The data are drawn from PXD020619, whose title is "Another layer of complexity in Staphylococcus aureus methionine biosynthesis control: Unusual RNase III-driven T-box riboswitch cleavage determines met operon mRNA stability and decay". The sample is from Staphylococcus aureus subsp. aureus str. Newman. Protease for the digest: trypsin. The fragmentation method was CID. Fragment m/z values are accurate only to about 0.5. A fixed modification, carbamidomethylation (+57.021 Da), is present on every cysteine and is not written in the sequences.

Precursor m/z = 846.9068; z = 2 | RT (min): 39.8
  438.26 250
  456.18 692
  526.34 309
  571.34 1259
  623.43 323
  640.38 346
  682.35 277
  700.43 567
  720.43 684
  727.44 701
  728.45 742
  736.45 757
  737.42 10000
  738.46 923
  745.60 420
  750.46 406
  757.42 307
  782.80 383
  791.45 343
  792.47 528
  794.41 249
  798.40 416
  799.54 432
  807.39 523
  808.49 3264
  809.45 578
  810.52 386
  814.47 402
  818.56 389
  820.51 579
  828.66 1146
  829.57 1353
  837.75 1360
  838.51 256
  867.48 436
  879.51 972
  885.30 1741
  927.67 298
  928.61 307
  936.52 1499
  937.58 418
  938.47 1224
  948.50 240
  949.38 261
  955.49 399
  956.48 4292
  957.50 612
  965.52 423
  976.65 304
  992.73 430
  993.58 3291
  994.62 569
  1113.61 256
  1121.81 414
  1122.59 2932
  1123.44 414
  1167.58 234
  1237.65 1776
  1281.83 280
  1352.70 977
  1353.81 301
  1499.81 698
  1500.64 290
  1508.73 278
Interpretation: GK[Label:13C(6)15N(2)]FDDEGGAAPNNNLR[Label:13C(6)15N(4)] (confidence 0.99)
Chemical formula: C57[13C]12H107N17[15N]6O26 | Error: +0.5 ppm | Bond coverage: 13 of 15 | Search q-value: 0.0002 | Precursor neutral mass: 1691.799 Da | Order taken from the database: N13-L15
Fragment matches: y4 at 526.34 | y5 at 640.38 | y6 at 737.42 | y7 at 808.49 | y8 at 879.51 | y9 at 936.52 | y10 at 993.58 | y11 at 1122.59 | y12 at 1237.65 | y13 at 1352.70 | y14 at 1499.81 | y14^2+ at 750.46 | y15^2+ at 818.56 | b4 at 456.18 | b5 at 571.34 | b6 at 700.43 | b7 at 757.42 | b8 at 814.47 | b9 at 885.30 | b10 at 956.48 | b12 at 1167.58 | b15 at 1508.73 | y5-NH3 at 623.43 | y6-NH3 at 720.43 | y7-NH3 at 791.45 | b4-H2O at 438.26 | b6-H2O at 682.35 | b9-H2O at 867.48 | b10-H2O at 938.47 | prec-H2O^2+ at 837.75 | y6 M+1 at 738.46 | y7 M+1 at 809.45 | y9 M+1 at 937.58 | b10 M+1 at 957.50 | y10 M+1 at 994.62 | y11 M+1 at 1123.44 | y13 M+1 at 1353.81 | y14 M+1 at 1500.64